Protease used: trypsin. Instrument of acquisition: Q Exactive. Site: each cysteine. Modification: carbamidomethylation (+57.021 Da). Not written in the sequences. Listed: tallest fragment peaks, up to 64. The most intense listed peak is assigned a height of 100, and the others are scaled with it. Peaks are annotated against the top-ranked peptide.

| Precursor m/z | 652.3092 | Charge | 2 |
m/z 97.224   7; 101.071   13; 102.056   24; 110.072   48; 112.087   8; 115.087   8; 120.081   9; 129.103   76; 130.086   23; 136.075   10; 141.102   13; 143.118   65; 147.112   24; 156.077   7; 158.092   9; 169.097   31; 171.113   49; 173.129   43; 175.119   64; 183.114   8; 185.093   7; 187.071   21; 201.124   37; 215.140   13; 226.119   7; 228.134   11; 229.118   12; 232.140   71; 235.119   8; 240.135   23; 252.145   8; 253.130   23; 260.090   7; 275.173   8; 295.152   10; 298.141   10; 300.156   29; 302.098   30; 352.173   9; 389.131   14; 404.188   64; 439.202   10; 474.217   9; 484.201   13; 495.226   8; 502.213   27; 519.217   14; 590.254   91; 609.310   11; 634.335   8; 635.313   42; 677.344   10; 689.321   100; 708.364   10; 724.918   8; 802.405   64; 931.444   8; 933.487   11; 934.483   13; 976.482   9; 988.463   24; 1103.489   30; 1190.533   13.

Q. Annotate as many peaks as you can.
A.
175.119  y(1)
232.140  y(2)
404.188  y(4)
519.217  y(5)
590.254  y(6)
689.321  y(7)
802.405  y(8)
931.444  y(9)
988.463  y(10)
1103.489  y(11)
1190.533  y(12)
201.124  b(2)
502.213  b(5)
158.092  y(1)-NH3
183.114  b(2)-H2O
298.141  b(3)-H2O
484.201  b(5)-H2O
173.129  a(2)
474.217  a(5)
143.118  int VA-CO
171.113  int VA
187.071  int GE
260.090  int SDG
300.156  int GEI
302.098  int DGE
389.131  int SDGE
102.056  E immonium
112.087  R-NH3 immonium

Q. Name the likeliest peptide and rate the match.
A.
* LSDGEIVADGDGR: 0.99

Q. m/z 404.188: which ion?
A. At m/z 404.188: y(4), corresponding to the last 4 residues (GDGR), charge 1+.

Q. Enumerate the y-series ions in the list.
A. y1, y2, y4, y5, y6, y7, y8, y9, y10, y11 and y12.

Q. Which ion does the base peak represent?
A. What appears at m/z 689.321 is y(7), namely the last 7 residues (VADGDGR), charge 1+.

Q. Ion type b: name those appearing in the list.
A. b2 and b5.